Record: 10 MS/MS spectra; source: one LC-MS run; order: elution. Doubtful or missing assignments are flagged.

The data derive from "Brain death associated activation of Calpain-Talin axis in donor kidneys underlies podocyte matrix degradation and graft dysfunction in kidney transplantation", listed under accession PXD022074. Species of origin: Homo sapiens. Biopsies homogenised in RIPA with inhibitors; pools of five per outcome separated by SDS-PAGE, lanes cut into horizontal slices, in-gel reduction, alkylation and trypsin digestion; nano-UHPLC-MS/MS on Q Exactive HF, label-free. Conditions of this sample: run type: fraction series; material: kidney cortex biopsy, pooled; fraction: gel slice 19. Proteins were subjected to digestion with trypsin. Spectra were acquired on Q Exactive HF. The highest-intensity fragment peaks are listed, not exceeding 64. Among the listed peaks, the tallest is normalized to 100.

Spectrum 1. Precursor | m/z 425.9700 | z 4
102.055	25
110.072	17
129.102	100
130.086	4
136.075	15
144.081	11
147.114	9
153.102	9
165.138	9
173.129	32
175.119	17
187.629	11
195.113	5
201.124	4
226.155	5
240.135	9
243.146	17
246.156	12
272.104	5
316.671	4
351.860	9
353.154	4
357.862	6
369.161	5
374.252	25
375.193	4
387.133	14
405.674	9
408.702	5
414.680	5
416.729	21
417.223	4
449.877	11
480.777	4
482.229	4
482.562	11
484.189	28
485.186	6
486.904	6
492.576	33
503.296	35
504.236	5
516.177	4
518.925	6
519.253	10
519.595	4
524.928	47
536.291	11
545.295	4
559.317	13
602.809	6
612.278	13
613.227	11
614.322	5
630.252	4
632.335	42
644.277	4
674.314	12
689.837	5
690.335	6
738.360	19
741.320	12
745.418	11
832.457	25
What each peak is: none
Sequence: no peptide assigned

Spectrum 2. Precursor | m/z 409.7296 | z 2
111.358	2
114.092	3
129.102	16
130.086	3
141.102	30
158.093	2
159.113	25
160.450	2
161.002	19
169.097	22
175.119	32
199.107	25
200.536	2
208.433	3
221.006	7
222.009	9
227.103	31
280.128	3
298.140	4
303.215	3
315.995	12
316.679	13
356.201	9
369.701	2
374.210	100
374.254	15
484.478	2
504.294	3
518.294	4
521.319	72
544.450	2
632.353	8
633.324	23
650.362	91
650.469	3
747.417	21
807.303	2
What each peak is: 374.210 y6²⁺, 650.362 y5, 521.319 y4, 175.119 y1, 227.103 int. PE, 141.102 a2, 199.107 int. PE-CO, 169.097 b2, 747.417 y6, 374.254 y3, 316.679 y5-H2O²⁺, 632.353 y5-H2O, 298.140 b3, 303.215 y2, 504.294 y4-NH3, 280.128 b3-H2O, 158.093 y1-NH3
Sequence: APEFAKR 99%

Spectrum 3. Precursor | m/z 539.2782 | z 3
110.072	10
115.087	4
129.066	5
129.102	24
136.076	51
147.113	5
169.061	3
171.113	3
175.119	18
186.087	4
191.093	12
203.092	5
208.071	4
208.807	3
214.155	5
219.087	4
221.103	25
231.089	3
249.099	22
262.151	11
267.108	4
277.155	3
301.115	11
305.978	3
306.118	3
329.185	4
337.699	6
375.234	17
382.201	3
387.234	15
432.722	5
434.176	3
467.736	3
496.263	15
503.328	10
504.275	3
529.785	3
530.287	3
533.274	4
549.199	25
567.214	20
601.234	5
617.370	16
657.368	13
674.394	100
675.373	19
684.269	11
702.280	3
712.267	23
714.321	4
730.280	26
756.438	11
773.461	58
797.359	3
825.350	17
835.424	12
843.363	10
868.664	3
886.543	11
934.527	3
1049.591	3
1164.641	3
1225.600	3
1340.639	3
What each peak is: 674.394 y6, 773.461 y7, 136.076 imm. Y, 730.280 b6, 549.199 b5-H2O, 712.267 b6-H2O, 249.099 b2-H2O, 567.214 b5, 175.119 y1, 375.234 y3, 825.350 b7-H2O, 617.370 y5, 387.234 y7²⁺, 496.263 y13³⁺, 657.368 y6-NH3, 301.115 int. GQD, 756.438 y7-NH3, 262.151 y2, 886.543 y8, 503.328 y4, 110.072 imm. H, 843.363 b7, 337.699 y6²⁺, 329.185 y6-NH3²⁺, 267.108 b2, 533.274 parent-H2O³⁺, 186.087 int. GQ, 1164.641 y10, 702.280 a6, 277.155 int. YL, 306.118 b3-H2O, 434.176 b4-H2O
Sequence: (ac)-SHGQDYLVGNKLSR 90%

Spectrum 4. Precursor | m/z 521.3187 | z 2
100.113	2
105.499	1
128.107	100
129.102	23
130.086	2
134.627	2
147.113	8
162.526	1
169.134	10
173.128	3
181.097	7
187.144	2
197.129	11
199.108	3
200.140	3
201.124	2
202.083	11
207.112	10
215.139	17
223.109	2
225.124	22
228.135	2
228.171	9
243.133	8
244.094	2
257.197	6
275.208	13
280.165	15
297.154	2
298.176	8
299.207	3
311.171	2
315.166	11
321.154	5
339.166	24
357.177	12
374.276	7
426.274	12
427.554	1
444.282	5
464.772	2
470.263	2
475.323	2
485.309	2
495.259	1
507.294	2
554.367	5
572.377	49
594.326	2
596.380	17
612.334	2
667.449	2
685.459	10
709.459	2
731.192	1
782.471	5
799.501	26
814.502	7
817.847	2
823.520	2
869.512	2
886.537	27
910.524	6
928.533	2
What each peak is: 128.107 a1, 572.377 y5, 886.537 y8, 799.501 y7, 339.166 b3-H2O, 129.102 y1-H2O, 225.124 b2-H2O, 215.139 a2, 280.165 int. PTV-H2O, 275.208 y2, 426.274 int. PTVK, 357.177 b3, 202.083 int. SN, 315.166 int. SNL, 685.459 y6, 228.171 int. VK, 298.176 int. PTV, 243.133 b2, 147.113 y1, 374.276 y3, 181.097 int. PT-H2O, 257.197 y2-H2O, 782.471 y7-NH3, 554.367 y5-H2O, 200.140 int. NL-CO, 199.108 int. PT, 173.128 int. TV-CO, 869.512 y8-NH3, 130.086 y1-NH3, 201.124 int. TV, 475.323 y4, 228.135 int. NL, 297.154 int. SNL-H2O, 667.449 y6-H2O, 470.263 b4
Sequence: (ac)-ISNLPTVKK 90%

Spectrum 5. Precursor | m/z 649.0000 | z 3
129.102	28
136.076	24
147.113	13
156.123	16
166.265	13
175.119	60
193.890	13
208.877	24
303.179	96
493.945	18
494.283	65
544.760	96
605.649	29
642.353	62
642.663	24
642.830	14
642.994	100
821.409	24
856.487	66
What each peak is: 642.994 parent-NH3³⁺, 303.179 y2, 544.760 b9²⁺, 856.487 y7, 642.353 y5, 175.119 y1, 642.663 parent-H2O³⁺, 821.409 b14²⁺, 136.076 imm. Y, 642.830 b11-H2O²⁺
Sequence: EGYDRRPVDITPLEQR via the M+1 peak 85%

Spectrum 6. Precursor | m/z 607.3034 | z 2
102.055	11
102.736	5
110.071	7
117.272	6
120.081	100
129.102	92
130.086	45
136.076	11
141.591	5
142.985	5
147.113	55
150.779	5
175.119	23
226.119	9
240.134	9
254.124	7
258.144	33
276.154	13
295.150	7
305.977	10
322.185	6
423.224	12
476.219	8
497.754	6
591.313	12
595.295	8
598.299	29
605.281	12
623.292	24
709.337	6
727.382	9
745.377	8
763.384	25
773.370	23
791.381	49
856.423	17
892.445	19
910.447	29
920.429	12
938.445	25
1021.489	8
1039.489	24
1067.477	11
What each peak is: 120.081 imm. F, 129.102 y1-H2O, 147.113 y1, 791.381 b6, 130.086 y1-NH3, 258.144 y2-H2O, 598.299 parent-H2O²⁺, 763.384 a6, 938.445 b7, 1039.489 a8, 623.292 b4, 773.370 b6-H2O, 276.154 y2, 605.281 b4-H2O, 423.224 y3, 591.313 y5, 920.429 b7-H2O, 1067.477 b8, 102.055 imm. E, 136.076 imm. Y, 595.295 a4, 476.219 b3, 295.150 b2-H2O
Sequence: (ac)-NRYFPAFEK 70%

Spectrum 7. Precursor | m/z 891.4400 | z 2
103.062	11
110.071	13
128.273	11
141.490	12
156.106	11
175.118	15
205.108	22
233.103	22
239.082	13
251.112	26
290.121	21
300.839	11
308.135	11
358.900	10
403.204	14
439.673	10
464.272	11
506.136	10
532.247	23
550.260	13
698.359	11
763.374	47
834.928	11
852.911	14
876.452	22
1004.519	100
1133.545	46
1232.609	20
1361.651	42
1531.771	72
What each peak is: 1004.519 y9, 1531.771 y14, 1133.545 y10, 1361.651 y12, 251.112 b2, 532.247 b5-H2O, 233.103 b2-H2O, 290.121 b3-H2O, 1232.609 y11, 175.118 y1, 403.204 b4-H2O, 110.071 imm. H, 550.260 b5, 834.928 y15²⁺, 308.135 b3
Sequence: (ac)-AHGLEVEPSALEQGFR 80%

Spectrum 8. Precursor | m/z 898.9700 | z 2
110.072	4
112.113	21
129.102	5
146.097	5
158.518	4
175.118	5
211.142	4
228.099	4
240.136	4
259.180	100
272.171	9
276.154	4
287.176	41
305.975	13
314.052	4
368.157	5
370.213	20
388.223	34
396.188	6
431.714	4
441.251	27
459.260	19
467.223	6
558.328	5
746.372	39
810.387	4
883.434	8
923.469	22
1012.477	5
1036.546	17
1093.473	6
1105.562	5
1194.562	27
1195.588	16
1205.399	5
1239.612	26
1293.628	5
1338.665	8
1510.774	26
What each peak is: 259.180 a2, 287.176 b2, 746.372 y6, 388.223 b3, 441.251 b4-H2O, 1239.612 y10, 1510.774 y13, 370.213 b3-H2O, 459.260 b4, 1338.665 y11, 883.434 y7, 146.097 a1, 558.328 b5, 1012.477 y8, 129.102 y1-H2O, 276.154 y2, 110.072 imm. H
Sequence: (+26)-FLTAVNLEHPEMLEK 80%

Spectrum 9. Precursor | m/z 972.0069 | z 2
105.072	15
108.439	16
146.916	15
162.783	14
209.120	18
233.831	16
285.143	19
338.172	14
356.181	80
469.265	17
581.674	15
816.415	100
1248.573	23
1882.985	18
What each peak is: 816.415 y7, 356.181 b3, 1248.573 y11, 285.143 b2, 469.265 b4, 338.172 b3-H2O
Sequence: (ac)-ELAILLGM(ox)LDPAEKDEK 40%

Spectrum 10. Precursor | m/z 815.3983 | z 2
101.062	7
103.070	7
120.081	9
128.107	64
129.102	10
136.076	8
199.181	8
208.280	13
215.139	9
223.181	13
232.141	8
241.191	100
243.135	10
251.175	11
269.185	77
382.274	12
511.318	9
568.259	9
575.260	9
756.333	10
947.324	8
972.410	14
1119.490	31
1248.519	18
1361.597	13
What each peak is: 241.191 a2, 269.185 b2, 128.107 a1, 1119.490 y9, 1248.519 y10, 972.410 y8, 1361.597 y11, 382.274 b3, 251.175 b2-H2O, 243.135 int. LE, 129.102 y1-H2O, 756.333 y6, 215.139 int. LE-CO, 511.318 b4, 568.259 y4, 120.081 imm. F, 136.076 imm. Y
Sequence: (ac)-LLLEFTDTSYEEK 80%